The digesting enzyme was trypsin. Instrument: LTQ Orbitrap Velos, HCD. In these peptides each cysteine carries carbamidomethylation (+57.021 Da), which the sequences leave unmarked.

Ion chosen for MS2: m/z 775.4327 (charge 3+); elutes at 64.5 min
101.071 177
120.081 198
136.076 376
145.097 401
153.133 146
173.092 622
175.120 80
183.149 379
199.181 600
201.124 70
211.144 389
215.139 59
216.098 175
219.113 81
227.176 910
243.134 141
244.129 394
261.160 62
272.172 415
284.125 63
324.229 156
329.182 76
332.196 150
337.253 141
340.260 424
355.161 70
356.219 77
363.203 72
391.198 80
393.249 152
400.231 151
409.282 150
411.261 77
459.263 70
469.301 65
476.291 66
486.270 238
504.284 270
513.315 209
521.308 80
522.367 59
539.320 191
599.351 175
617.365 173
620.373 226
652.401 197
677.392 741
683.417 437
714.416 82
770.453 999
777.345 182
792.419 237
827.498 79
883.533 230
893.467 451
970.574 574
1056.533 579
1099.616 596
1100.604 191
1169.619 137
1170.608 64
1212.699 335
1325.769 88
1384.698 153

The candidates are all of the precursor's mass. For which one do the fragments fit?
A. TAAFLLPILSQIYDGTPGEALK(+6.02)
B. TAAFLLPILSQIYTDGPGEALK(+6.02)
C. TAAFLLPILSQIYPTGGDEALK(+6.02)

The answer is B.

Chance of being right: 99%
Peak labels:
101.071  imm. Q
120.081  imm. F
136.076  imm. Y
145.097  a2
153.133  y1
173.092  b2
244.129  b3
284.125  internal-PGE
324.229  internal-LLP
329.182  internal-LSQ
332.196  internal-AFL
337.253  y3
355.161  internal-PGEA
363.203  a4
391.198  b4
411.261  internal-PILS
486.270  b5-H2O
504.284  b5
539.320  internal-PILSQ
599.351  b6-H2O
617.365  b6
620.373  y6
652.401  internal-PILSQI
677.392  y7
714.416  b7
792.419  y8
827.498  b8
893.467  y9
1056.533  y10
1169.619  y11
1384.698  y13